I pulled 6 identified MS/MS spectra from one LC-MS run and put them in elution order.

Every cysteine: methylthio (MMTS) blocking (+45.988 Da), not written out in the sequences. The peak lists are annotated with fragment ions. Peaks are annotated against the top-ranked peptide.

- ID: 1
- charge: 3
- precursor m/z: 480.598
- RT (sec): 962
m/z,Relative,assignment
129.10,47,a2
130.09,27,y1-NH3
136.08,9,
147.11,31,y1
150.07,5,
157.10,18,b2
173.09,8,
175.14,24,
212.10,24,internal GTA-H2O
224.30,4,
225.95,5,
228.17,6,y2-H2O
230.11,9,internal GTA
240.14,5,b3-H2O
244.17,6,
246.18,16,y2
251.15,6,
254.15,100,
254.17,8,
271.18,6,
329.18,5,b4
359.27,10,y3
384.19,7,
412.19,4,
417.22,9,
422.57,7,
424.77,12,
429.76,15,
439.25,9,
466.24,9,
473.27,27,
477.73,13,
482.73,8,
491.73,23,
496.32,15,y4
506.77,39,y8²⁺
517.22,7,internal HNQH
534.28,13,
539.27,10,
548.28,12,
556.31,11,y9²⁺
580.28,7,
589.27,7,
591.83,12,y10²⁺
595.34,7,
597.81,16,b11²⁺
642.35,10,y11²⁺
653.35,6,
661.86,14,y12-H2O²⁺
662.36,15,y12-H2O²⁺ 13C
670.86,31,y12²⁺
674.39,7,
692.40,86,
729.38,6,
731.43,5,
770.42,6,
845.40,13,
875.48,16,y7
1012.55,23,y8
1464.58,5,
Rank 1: VGTAVHNQHHLVK
Confidence: secure
Also possible: none
Explained intensity: 44% | Bonds covered: 10 of 12 | Residues whose order the peaks leave open: N7-H9

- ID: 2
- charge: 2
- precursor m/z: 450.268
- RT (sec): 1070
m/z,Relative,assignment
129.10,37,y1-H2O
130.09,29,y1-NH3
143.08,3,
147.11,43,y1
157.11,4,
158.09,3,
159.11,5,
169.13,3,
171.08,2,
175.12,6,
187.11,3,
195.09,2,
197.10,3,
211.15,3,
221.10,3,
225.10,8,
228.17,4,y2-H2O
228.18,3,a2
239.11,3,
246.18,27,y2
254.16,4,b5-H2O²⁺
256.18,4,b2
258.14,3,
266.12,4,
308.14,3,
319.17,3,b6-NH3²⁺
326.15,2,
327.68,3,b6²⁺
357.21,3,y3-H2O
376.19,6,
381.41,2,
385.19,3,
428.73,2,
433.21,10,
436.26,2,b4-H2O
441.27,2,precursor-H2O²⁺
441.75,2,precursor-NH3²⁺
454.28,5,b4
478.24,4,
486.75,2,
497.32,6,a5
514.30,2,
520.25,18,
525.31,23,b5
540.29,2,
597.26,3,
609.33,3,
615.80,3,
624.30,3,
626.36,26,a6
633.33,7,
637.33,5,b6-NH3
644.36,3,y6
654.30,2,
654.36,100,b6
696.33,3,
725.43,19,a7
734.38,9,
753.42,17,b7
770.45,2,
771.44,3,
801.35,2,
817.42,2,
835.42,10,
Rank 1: RVPTAEVK
Confidence: secure
Also possible: none
Explained intensity: 69% | Bonds covered: 5 of 7 | Residues whose order the peaks leave open: R1-V2, P3-T4

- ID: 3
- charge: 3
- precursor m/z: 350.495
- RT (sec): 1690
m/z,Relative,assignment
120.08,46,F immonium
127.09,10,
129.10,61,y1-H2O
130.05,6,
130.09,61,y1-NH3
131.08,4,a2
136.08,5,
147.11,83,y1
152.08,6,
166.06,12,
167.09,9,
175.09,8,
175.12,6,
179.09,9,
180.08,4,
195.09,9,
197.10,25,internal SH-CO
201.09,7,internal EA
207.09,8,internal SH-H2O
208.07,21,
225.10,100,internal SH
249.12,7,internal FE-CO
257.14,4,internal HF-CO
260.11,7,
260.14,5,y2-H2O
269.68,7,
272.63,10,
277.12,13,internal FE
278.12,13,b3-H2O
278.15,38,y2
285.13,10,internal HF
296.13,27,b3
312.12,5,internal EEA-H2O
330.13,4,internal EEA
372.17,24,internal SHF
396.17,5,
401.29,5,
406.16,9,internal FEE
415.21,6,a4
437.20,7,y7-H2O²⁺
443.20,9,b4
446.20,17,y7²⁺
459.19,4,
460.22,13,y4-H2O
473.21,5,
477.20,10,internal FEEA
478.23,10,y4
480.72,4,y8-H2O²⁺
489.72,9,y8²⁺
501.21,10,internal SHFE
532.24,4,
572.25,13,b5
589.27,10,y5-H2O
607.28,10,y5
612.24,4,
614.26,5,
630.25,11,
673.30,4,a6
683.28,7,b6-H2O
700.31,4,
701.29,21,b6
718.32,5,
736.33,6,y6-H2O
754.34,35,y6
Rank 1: ASHFEEAMK
Confidence: secure
Also possible: none
Explained intensity: 81% | Bonds covered: 8 of 8 | Residues whose order the peaks leave open: none

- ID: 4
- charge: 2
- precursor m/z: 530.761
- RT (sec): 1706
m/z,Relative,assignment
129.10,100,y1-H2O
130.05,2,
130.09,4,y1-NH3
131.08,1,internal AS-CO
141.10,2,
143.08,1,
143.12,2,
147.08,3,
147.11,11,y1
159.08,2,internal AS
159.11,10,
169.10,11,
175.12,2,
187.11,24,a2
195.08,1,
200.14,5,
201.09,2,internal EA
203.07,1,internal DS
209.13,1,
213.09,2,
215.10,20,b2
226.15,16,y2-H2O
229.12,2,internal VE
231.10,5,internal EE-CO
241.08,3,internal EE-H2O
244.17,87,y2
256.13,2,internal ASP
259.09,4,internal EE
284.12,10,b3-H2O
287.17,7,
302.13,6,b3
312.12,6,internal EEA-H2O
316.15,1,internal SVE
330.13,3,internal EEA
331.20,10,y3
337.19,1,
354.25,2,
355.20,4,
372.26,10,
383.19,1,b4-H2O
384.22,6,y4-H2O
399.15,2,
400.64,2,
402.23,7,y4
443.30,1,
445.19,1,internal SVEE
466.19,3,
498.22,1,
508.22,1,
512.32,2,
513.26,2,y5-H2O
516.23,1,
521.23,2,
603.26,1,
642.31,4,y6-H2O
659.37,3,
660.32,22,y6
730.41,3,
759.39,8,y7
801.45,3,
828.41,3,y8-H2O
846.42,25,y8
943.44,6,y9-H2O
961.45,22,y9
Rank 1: VDSVEEASPK
Confidence: secure
Also possible: none
Explained intensity: 82% | Bonds covered: 8 of 9 | Residues whose order the peaks leave open: none

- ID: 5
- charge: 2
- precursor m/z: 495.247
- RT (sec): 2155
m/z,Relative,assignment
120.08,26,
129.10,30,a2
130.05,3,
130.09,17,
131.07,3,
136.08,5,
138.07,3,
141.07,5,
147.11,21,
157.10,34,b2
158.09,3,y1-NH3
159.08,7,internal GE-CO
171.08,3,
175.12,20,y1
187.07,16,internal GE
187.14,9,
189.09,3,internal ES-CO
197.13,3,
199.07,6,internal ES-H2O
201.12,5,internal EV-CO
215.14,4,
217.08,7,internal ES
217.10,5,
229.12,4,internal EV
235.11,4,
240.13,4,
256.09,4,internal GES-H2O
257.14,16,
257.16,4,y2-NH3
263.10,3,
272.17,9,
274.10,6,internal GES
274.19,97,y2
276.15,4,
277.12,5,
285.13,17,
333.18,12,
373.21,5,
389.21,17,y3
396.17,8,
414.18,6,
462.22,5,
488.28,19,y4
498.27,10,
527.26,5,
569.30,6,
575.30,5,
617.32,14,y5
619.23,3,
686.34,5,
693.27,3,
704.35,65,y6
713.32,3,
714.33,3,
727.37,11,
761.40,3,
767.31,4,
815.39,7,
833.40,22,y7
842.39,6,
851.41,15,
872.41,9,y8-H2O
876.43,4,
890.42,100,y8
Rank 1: VGESEVDVR
Confidence: secure
Also possible: none
Explained intensity: 62% | Bonds covered: 8 of 8 | Residues whose order the peaks leave open: none

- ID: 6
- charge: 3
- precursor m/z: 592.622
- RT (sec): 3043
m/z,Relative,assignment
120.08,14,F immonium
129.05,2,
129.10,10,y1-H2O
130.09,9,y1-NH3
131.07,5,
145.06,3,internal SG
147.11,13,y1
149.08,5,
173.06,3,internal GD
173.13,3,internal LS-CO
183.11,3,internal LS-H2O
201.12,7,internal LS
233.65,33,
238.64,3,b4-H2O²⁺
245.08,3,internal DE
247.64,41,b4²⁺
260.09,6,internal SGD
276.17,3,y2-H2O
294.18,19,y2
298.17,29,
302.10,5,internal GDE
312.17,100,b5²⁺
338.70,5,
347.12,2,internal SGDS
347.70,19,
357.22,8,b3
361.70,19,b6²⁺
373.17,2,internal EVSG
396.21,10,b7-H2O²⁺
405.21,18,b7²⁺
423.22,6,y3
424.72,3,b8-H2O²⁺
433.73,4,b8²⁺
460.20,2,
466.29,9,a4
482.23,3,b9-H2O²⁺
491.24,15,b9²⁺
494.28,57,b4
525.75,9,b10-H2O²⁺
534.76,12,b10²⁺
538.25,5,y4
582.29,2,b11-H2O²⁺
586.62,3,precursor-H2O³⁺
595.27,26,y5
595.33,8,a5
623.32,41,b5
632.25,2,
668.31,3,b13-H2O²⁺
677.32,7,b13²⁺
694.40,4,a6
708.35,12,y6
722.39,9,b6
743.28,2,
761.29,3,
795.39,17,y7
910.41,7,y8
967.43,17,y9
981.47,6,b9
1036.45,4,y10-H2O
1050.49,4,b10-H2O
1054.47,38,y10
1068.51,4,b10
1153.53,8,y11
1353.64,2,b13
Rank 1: RLSHEVSGDSLGDEFK
Confidence: secure
Also possible: none
Explained intensity: 86% | Bonds covered: 13 of 15 | Residues whose order the peaks leave open: R1-S3

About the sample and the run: The origin of the sample is Marchantia polymorpha. The proteins were cleaved with trypsin. The instrument was Orbitrap Exploris 480, and the fragmentation method was HCD.